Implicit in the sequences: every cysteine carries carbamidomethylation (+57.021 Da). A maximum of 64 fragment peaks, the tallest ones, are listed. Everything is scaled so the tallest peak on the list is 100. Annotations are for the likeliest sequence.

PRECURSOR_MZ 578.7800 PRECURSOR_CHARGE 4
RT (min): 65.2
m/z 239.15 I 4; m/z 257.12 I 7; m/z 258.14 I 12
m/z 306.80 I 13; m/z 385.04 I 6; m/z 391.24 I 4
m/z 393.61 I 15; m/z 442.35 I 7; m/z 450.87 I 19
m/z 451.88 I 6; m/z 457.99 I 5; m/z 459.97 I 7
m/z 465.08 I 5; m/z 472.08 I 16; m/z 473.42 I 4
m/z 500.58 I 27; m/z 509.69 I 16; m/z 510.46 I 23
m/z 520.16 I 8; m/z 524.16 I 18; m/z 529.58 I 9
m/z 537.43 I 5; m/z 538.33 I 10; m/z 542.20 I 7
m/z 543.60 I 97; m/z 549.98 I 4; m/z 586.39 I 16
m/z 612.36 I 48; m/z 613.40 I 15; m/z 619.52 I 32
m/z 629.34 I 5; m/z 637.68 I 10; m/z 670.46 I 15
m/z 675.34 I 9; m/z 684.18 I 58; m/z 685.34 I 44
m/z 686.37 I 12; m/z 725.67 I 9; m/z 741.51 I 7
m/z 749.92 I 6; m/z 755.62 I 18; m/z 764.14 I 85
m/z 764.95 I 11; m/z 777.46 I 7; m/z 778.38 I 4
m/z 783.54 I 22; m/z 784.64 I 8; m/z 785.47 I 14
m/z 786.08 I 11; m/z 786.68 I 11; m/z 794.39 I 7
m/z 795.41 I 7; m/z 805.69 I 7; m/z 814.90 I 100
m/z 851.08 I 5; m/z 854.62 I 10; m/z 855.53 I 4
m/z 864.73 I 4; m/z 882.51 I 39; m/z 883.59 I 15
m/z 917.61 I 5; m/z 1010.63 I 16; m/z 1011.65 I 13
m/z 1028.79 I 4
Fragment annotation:
543.60: y15+++
764.14: y14++
684.18: y13++
612.36: y6
619.52: y12++
509.69: y14+++
586.39: b6
613.40: y6 M+1
785.47: b15-H2O++
306.80: y6++
258.14: y5++
637.68: b12++
538.33: b10++
725.67: y7
794.39: b15++
749.92: b14-H2O++
851.08: b16++
473.42: b5
Top hit: KDDGGIVTCEAQNQALPSGHSK
Match confidence: high
Competing matches: none
Modified residues: only the fixed ones
Formula: C94H154N30O36S
Monoisotopic mass: 2311.0863 Da
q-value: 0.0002
From protein: Cell adhesion molecule 4 (CADM4, F1N646)
Residues: 188-209
Species: Bos taurus
Order not fixed by the main ion series: K1-G5, A11-Q12, N13-A15, S18-K22

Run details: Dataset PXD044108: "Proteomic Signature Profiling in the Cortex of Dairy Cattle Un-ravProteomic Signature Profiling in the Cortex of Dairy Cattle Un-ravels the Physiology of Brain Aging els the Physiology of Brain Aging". The sample derives from Bos taurus. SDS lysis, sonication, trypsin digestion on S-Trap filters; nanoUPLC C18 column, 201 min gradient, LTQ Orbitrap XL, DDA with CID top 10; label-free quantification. The sample: material: brain cortex; health: healthy; treatment: adult (7-12 years). Peptides were produced with trypsin as the protease. The fragments were produced by CID. Fragment tolerance: 0.5 m/z.